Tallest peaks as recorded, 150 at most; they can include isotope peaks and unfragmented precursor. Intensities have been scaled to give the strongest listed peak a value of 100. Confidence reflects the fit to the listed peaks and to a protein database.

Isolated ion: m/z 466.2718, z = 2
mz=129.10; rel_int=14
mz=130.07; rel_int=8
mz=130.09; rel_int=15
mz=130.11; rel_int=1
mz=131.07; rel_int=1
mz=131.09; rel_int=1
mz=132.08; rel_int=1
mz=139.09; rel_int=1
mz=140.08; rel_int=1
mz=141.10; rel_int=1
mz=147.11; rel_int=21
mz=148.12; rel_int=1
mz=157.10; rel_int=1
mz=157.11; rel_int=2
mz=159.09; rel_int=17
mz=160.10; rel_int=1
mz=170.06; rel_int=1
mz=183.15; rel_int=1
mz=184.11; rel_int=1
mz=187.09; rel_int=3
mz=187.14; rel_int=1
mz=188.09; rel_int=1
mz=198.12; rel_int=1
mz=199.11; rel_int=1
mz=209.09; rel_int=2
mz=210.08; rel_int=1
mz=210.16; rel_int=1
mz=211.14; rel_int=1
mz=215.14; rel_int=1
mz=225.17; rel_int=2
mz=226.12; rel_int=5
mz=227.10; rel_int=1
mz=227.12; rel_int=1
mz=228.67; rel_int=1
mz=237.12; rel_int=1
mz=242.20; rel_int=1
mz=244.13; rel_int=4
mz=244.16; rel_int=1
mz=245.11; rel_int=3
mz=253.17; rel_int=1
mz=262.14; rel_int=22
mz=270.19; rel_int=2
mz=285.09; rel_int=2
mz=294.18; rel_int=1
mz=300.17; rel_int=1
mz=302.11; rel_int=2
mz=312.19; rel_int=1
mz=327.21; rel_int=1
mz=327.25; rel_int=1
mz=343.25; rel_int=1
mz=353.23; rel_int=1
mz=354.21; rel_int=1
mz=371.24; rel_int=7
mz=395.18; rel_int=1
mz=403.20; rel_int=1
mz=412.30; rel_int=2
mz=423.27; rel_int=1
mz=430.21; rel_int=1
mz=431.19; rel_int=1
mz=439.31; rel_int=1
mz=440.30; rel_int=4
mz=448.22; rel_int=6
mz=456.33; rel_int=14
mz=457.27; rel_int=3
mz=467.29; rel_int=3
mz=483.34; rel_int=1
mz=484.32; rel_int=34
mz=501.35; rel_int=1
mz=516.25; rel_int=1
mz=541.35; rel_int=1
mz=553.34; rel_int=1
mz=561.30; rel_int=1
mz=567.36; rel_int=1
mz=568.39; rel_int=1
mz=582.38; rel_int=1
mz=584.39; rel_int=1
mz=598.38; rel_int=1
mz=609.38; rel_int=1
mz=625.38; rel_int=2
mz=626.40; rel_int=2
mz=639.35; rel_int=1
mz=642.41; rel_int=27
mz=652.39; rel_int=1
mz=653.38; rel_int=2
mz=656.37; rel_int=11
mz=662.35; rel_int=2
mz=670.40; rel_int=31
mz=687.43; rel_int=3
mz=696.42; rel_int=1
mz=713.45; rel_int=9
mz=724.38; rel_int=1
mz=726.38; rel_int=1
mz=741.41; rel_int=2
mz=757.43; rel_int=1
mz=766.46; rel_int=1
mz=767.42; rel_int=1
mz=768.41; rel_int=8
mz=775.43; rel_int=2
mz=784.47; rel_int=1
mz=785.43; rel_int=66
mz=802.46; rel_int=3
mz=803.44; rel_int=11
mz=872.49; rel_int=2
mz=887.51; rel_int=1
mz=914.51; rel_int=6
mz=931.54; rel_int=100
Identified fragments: 129.10: y1-H2O | 130.09: y1-NH3 | 130.11: y1-H2O+i | 131.09: y1-NH3+i | 147.11: y1 | 148.12: y1+i | 159.09: imm. W | 160.10: imm. W+i | 187.14: int. IT-CO | 215.14: int. IT | 242.20: a2 | 244.13: y2-H2O | 245.11: y2-NH3 | 253.17: b2-NH3 | 262.14: y2 | 270.19: b2 | 300.17: int. LW | 302.11: int. WD | 343.25: a3 | 353.23: b3-H2O | 354.21: b3-NH3 | 371.24: b3 | 430.21: y3-H2O | 431.19: y3-NH3 | 448.22: y3 | 456.33: a4 | 457.27: p-H2O^2 | 484.32: b4 | 516.25: int. TLWD | 561.30: y4 | 642.41: a5 | 652.39: b5-H2O | 653.38: b5-NH3 | 662.35: y5 | 670.40: b5 | 757.43: y6-H2O | 767.42: b6-H2O | 768.41: b6-NH3 | 775.43: y6 | 785.43: b6 | 931.54: p
Sequences that fit: {"RITLWDK": "secure"}
Modifications: none
Chemical formula: C43H70N12O11
Monoisotopic mass: 930.5287 Da
Explained intensity: 80%
Neutral mass: 930.529 Da
Stretches of unproven order: none

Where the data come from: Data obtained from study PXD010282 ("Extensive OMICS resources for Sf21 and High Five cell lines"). Species in the dataset: Spodoptera frugiperda and Trichoplusia ni. The sample: strain: High Five; material: cells; extract: tryptic peptides, high pH reversed-phase prefractionated; method: MaxQuant Andromeda peak list, HCD FTMS. Digestion enzyme: trypsin. The software merged each recognised isotope cluster into one peak at charge 1.